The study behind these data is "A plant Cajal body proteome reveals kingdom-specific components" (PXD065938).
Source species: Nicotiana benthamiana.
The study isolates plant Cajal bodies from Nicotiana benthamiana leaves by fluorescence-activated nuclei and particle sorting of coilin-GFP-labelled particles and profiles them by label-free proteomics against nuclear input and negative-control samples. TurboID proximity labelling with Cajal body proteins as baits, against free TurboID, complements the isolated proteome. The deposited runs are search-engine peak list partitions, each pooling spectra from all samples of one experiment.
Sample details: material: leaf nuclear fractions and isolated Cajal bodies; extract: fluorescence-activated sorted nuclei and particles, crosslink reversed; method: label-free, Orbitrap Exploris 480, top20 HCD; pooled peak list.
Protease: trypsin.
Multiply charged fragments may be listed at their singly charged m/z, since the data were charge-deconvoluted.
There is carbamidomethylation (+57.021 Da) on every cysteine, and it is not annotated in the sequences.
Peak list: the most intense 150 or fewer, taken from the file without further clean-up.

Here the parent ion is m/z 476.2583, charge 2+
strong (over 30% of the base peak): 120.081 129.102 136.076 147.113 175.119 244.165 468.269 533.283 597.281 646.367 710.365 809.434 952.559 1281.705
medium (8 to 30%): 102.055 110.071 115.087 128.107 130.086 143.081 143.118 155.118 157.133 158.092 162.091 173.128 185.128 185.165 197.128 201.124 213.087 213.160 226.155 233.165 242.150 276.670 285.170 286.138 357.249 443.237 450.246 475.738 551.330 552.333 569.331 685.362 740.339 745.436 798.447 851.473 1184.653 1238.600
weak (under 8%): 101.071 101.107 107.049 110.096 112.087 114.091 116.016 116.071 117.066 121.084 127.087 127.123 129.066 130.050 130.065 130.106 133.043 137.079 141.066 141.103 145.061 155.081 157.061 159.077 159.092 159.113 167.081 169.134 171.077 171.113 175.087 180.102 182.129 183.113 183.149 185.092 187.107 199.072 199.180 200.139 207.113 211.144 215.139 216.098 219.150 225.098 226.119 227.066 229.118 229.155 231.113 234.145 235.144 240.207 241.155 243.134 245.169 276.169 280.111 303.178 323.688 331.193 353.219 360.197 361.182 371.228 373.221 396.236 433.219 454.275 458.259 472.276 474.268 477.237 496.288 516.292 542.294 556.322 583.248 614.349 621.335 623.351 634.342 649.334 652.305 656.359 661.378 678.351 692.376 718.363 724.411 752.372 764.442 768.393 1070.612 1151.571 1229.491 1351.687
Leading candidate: AAVIM(ox)FQR - firm
Elemental formula: C42H70N12O11S
Calculated monoisotopic mass: 950.5008 Da
Precursor mass error: +1.3 ppm
Intensity explained: 33%
Backbone bonds with an ion: 6 of 7
Fragment assignments:
ion	m/z
Q immonium	101.071
R-NH3 immonium	112.087
a2	115.087
F immonium	120.081
F immonium M+1	121.084
b2	143.081
y1-NH3	158.092
y1	175.119
b3	242.150
y2	303.178
VIM(ox) internal	360.197
y3-NH3	433.219
y3	450.246
y4-CH4SO	533.283
y4	597.281
y5-CH4SO	646.367
b6	649.334
y5	710.365
y6-CH4SO	745.436
y6	809.434